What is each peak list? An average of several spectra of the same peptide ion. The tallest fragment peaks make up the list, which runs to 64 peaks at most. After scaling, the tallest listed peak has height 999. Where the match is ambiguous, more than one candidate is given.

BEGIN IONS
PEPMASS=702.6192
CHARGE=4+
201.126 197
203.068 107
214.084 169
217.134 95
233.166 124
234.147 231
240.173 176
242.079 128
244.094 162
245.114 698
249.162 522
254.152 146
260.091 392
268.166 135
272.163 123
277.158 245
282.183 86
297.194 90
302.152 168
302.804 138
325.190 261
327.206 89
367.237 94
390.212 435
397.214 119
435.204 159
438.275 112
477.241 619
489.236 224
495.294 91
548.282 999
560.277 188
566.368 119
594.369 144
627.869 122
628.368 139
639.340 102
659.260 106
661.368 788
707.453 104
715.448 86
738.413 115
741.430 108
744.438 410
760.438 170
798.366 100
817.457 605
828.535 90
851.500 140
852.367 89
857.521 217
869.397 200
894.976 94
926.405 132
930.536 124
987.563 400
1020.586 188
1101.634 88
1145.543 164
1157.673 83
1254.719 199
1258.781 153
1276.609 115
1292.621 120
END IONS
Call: IYPIAQC(cam)NN(deam)AFIFPGIGLGVIASGASR - 0.50 or IYPIAQC(cam)N(deam)NAFIFPGIGLGVIASGASR - 0.40
Taxon: Escherichia coli
Interpreted peaks (best match): 390.212 -> y4; 477.241 -> y5; 548.282 -> y6; 661.368 -> y7; 760.438 -> y8; 817.457 -> y9; 930.536 -> y10; 987.563 -> y11; 1157.673 -> y13; 1254.719 -> y14; 627.869 -> y14++; 277.158 -> b2; 249.162 -> a2; 254.152 -> IAS-H2O internal; 268.166 -> PGI internal; 272.163 -> IAS internal; 282.183 -> PIA internal; 302.152 -> FPG internal; 325.190 -> PGIG internal; 327.206 -> GLGV internal; 438.275 -> PGIGL internal; 495.294 -> PGIGLG internal; 628.368 -> y14++ 13C

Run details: This one is from Escherichia coli. Fragmentation: HCD.